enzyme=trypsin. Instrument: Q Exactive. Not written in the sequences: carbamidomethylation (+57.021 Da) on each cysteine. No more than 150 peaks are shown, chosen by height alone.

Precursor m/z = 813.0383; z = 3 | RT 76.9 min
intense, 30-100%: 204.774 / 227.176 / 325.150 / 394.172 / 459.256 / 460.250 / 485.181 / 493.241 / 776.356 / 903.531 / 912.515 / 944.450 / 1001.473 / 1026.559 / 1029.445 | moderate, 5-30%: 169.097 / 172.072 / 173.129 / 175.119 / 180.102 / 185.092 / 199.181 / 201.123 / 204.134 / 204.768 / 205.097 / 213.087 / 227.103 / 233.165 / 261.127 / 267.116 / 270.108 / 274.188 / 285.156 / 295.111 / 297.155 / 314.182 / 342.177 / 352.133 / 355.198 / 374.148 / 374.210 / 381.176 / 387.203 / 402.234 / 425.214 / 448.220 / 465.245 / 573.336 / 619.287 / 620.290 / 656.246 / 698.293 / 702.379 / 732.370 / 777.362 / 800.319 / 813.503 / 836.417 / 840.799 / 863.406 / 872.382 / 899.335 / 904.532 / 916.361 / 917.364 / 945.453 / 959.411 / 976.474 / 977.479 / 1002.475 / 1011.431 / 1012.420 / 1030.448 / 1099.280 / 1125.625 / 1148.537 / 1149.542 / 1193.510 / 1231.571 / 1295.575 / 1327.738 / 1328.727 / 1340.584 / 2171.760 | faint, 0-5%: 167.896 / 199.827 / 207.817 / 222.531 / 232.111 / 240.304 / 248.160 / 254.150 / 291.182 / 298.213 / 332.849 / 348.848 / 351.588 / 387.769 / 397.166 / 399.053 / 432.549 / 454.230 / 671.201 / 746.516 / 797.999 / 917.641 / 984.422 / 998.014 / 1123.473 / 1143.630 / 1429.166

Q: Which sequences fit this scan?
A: QMHGDSPYLIM[+15.9949]FGPDICGPGTK, probability 99%

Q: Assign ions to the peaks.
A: 248.160 y(2), 402.234 y(4), 459.256 y(5), 619.287 y(6), 732.370 y(7), 944.450 y(9), 1001.473 y(10), 1148.537 y(11), 1295.575 y(12), 397.166 b(3), 656.246 b(6), 916.361 b(8), 1029.445 b(9), 1231.571 y(12)-64, 899.335 b(8)-17, 1011.431 b(9)-18, 1012.420 b(9)-17, 232.111 a(2), 270.108 int(GPD), 352.133 int(M[+15.9949]FG), 374.210 int(PYL), 620.290 y(6) iso1, 917.364 b(8) iso1, 945.453 y(9) iso1, 1002.475 y(10) iso1, 1030.448 b(9) iso1, 1149.542 y(11) iso1

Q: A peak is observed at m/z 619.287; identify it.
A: The identity of the m/z 619.287 peak is y(6): the last 6 residues (CGPGTK), charge 1+.

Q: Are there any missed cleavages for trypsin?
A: No.